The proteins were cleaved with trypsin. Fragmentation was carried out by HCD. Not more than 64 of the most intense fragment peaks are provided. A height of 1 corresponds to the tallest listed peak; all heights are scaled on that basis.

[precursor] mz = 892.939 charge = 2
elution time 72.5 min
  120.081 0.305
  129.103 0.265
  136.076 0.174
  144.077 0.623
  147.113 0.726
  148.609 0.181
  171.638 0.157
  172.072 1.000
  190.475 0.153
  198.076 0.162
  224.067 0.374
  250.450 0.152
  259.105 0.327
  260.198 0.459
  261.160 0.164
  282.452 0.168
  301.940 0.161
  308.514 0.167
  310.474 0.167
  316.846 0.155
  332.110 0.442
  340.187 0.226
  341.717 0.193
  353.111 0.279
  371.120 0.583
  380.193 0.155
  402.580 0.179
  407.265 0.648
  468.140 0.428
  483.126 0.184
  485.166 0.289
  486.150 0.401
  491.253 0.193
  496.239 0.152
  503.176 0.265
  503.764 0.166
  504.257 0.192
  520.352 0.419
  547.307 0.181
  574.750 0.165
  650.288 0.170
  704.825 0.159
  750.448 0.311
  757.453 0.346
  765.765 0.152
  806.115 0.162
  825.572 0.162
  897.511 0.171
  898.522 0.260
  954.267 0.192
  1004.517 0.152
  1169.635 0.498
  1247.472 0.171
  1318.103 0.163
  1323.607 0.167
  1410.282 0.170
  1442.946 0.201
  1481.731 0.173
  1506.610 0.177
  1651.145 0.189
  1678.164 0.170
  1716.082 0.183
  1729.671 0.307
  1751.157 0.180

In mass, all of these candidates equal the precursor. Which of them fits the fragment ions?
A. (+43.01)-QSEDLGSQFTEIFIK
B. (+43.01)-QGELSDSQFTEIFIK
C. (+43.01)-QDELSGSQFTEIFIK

Chosen: A ((+43.01)-QSEDLGSQFTEIFIK). Matching the b and y ions to the spectrum gives 10 for A, 7 for B and 8 for C.

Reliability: 0.99
Fragment annotation:
120.08,imm F
129.10,y1-H2O
144.08,a1
147.11,y1
172.07,b1
259.11,b2
260.20,y2
261.16,internal IF
332.11,internal SED
371.12,b3-NH3
407.27,y3
485.17,b4-H2O
486.15,b4-NH3
491.25,internal FTEI
503.18,b4
520.35,y4
750.45,y6
897.51,y7
1169.64,y10